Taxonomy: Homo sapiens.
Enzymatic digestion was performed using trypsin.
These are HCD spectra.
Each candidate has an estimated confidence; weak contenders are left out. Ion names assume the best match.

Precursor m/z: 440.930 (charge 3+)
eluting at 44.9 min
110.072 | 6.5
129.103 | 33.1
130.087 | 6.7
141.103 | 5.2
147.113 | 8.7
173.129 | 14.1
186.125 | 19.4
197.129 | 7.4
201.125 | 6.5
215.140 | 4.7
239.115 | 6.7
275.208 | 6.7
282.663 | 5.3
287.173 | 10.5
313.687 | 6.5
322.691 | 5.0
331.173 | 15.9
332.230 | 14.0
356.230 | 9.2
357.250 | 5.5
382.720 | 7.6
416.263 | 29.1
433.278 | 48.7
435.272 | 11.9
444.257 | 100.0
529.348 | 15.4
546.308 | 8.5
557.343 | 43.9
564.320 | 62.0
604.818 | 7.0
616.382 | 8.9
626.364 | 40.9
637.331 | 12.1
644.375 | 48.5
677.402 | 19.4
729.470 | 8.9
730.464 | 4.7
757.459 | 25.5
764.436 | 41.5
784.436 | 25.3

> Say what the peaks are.
129.103  y1-H2O
130.087  y1-NH3
147.113  y1
173.129  internal SL-CO
186.125  internal GK
201.125  internal SL
275.208  y2
282.663  y5 2+
287.173  internal TGK
313.687  b6-H2O 2+
322.691  b6 2+
331.173  b3
332.230  y3
382.720  y7 2+
416.263  a4
433.278  y4
444.257  b4
529.348  a5
546.308  y5-H2O
557.343  b5
564.320  y5
616.382  a6
626.364  b6-H2O
644.375  b6
677.402  y6
757.459  b7
764.436  y7

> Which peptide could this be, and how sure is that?
1) RSSLLSLMTGKK	99%

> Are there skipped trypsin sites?
Number missed: 2, directly after R1 and K11.

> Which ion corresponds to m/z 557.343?
At m/z 557.343 the ion is b5, which denotes the first 5 residues (RSSLL), charge 1+.

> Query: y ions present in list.
y1, y2, y3, y4, y5, y6 and y7.

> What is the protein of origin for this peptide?
Rab11 family-interacting protein 1 (RAB11FIP1, Q6WKZ4), residues 433 to 444.